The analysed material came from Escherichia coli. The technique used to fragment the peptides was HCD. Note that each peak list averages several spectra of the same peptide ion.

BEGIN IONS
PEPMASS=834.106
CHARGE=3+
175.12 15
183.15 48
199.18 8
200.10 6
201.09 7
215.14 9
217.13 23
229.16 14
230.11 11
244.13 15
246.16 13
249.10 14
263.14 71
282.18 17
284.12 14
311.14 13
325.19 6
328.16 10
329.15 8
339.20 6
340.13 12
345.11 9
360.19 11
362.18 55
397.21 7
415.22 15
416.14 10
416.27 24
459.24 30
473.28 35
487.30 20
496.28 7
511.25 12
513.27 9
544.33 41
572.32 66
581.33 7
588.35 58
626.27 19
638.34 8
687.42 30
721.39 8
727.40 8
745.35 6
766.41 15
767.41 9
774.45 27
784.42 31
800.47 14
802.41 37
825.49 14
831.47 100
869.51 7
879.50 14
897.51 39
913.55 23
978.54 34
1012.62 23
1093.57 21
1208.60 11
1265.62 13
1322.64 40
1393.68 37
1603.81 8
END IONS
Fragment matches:
| m/z | ion |
|---|---|
| 175.12 | y1 +R |
| 246.16 | y2 +A |
| 416.27 | y4 +GL |
| 487.30 | y5 +A |
| 588.35 | y6 +T |
| 687.42 | y7 +V |
| 774.45 | y8 +S |
| 831.47 | y9 +G |
| 978.54 | y10 +F |
| 1093.57 | y11 +D |
| 1208.60 | y12 +D |
| 1265.62 | y13 +G |
| 1322.64 | y14 +G |
| 1393.68 | y15 +A |
| 1603.81 | y17 +PI |
| 802.41 | y17++ |
| 513.27 | b5 |
| 727.40 | b7 +LT |
| 784.42 | b8 +G |
| 897.51 | b9 +I |
| 766.41 | b8-H2O |
| 879.50 | b9-H2O |
| 869.51 | a9 |
| 201.09 | int(AE) |
| 215.14 | int(LT) |
| 230.11 | int(TAG) |
| 244.13 | int(GSV) |
| 282.18 | int(PIA) |
| 311.14 | int(AEQ-H2O) |
| 329.15 | int(AEQ) |
| 339.20 | int(PIAG) |
| 345.11 | int(GGDD) |
| 511.25 | int(PIAGGD) |
| 767.41 | b8-H2O isotope |
Putative peptide: ALAEQLTGIPIAGGDDFGSVTAGLAR
Match confidence: confident
Mods: none | Monoisotopic mass: 2499.2969 Da | Explained intensity: 54% | Bond coverage: 18 of 25